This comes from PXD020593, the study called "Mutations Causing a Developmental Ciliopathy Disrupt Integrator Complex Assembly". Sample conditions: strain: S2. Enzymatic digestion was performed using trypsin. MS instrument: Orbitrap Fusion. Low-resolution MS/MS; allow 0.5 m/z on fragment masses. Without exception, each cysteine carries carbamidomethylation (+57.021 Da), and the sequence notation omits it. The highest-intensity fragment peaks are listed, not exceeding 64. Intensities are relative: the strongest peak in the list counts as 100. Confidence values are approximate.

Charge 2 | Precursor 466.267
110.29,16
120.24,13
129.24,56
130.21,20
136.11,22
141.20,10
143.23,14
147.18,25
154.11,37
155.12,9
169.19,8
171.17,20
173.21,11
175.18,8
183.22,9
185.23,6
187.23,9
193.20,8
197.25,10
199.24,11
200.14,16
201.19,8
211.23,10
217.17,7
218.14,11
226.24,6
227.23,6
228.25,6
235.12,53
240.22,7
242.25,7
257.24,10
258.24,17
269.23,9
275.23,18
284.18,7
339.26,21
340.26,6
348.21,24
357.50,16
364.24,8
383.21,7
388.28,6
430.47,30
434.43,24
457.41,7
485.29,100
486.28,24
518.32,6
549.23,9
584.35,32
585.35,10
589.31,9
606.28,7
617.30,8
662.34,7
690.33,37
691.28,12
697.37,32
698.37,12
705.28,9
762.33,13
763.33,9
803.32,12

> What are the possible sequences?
{"SM(ox)IVPLQK": "99%"}

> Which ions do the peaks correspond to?
y1-H2O: 129.24
y1: 147.18
b2-H2O: 217.17
b2: 235.12
y2-H2O: 257.24
y2: 275.23
b3: 348.21
y3: 388.28
precursor-H2O++: 457.41
y4: 485.29
y4 isotope: 486.28
y5: 584.35
y5 isotope: 585.35
y6: 697.37
y6 isotope: 698.37

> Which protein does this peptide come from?
Integrator complex subunit 14 (IntS14, Q9VPY0, Drosophila melanogaster), residues 560 to 567.